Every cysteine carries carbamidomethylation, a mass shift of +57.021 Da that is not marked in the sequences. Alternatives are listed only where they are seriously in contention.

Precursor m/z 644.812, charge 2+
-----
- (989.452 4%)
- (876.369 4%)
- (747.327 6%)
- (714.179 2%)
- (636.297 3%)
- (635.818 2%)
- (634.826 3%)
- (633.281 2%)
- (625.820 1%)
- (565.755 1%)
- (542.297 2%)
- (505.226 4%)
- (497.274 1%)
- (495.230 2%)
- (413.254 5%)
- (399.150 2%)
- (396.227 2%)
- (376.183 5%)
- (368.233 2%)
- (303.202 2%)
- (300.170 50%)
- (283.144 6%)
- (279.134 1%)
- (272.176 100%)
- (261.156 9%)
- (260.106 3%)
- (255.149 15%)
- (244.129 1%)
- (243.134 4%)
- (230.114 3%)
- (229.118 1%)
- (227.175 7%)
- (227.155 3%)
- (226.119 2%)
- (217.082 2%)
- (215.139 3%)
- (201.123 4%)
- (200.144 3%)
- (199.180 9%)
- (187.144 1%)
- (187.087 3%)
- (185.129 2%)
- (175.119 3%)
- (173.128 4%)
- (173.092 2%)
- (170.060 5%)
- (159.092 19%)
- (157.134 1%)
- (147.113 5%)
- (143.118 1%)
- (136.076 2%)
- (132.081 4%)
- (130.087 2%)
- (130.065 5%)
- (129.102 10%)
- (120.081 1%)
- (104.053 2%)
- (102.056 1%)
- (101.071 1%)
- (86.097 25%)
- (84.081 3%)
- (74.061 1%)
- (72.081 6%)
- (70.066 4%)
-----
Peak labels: 147.11 [y1], 261.16 [y2], 376.18 [y3], 505.23 [y4], 633.28 [y5], 747.33 [y6], 876.37 [y7], 989.45 [y8], 495.23 [y8^2], 300.17 [b2], 413.25 [b3], 542.30 [b4], 129.10 [y1-18], 130.09 [y1-17], 244.13 [y2-17], 272.18 [a2], 636.30 [precursor-17^2], 199.18 [int. II-28], 215.14 [int. IE-28], 227.18 [int. II], 243.13 [int. IE], 84.08 [imm K-17], 86.10 [imm L/I], 101.07 [imm Q], 102.06 [imm E], 159.09 [imm W]
Likeliest peptide: WIIENQEDNK
Confidence in the match: high, 99%
Close rivals: none close
Theoretical neutral mass: 1287.6095 Da; Intensity explained: 72%; Bonds covered: 8 of 9; Source protein: Adenylyl cyclase-associated protein (CNAG_05218, J9VJT0); Observed mass: 1287.609 Da; Residues the ladder does not order: W1-I2

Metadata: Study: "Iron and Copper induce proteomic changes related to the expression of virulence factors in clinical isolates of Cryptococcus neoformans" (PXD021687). The sample under study is from Cryptococcus neoformans VNI. Experimental condition: strain: clinical isolate 2807 (VNI); material: cytoplasmic protein extract of yeast cells; medium: minimal medium. Digested with trypsin. Instrument of acquisition: Q Exactive HF.